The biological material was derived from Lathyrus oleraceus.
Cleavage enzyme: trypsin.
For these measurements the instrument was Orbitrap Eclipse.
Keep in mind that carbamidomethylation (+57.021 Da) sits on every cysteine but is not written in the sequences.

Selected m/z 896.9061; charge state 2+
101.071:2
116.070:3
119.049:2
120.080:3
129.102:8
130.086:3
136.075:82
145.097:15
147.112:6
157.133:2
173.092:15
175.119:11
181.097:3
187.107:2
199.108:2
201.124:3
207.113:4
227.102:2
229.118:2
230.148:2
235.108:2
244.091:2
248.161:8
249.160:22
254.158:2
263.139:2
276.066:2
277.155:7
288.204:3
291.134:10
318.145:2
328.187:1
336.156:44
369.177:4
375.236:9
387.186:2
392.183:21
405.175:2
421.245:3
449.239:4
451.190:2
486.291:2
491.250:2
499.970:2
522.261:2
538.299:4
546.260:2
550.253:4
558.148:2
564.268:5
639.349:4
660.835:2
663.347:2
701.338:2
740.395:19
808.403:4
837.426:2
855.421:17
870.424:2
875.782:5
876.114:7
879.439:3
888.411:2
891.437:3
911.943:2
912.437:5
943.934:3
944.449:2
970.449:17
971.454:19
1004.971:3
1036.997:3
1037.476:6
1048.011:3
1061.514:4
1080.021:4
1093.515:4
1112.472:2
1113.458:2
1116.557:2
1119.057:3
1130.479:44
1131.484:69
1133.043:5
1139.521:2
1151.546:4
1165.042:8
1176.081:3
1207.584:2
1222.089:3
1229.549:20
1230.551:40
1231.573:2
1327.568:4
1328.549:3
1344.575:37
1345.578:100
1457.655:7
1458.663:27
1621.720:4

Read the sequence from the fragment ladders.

Precursor record: m/z 896.9061 | charge 2+ | neutral mass 1791.798 Da.

Take water plus a proton (19.018) as the start and read the y series from the C-terminus:
y1 175.119: +156.101 = R
y2 288.204: +113.085 = L/I
y3 375.236: +87.032 = S
y4 538.299: +163.063 = Y
y5 639.349: +101.050 = T
y6 740.395: +101.046 = T
y7 855.421: +115.026 = D
y8 970.449: +115.028 = D
y9 1130.479: +160.030 = C(+57.02)
y10 1229.549: +99.070 = V
y11 1344.575: +115.026 = D
y12 1457.655: +113.080 = L/I
Last y ion to whole peptide (MH+): 335.15 = a gap that this step does not resolve

Reading the b ions from the N-terminus, with a proton (1.007) as the start:
b2 173.092: +172.085 = a gap that may be A + T (this step gives no order)
b3 336.156: +163.064 = Y
b4 449.239: +113.083 = L/I
b5 564.268: +115.029 = D

What the steps support is {172.085}YLDVCDDTTYSLR; they leave the rest open. L is written for L/I.

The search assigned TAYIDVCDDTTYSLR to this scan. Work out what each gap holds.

- TA: calculated 172.085, observed 172.085
Peptide mass: 1791.799 Da (calculated).

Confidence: 99%
Fragment ions:
| m/z | ion |
|---|---|
| 136.075 | Y immonium |
| 1130.479 | y9 |
| 336.156 | b3 |
| 1344.575 | y11 |
| 249.160 | YI-28 internal |
| 392.183 | YID internal |
| 1229.549 | y10 |
| 971.454 | y8 iso1 |
| 740.395 | y6 |
| 970.449 | y8 |
| 855.421 | y7 |
| 145.097 | a2 |
| 173.092 | b2 |
| 175.119 | y1 |
| 375.236 | y3 |
| 1457.655 | y12 |
| 277.155 | YI internal |
| 564.268 | b5 |
| 639.349 | y5 |
| 538.299 | y4 |
| 449.239 | b4 |
| 207.113 | AY-28 internal |
| 421.245 | a4 |
| 201.124 | SL internal |
| 288.204 | y2 |
| 229.118 | ID internal |
| 1113.458 | y9-17 |
| 1112.472 | y9-18 |
| 235.108 | AY internal |
| 546.260 | b5-18 |
| 318.145 | b3-18 |
| 491.250 | YIDV internal |
| 276.066 | CD internal |
| 328.187 | IDV internal |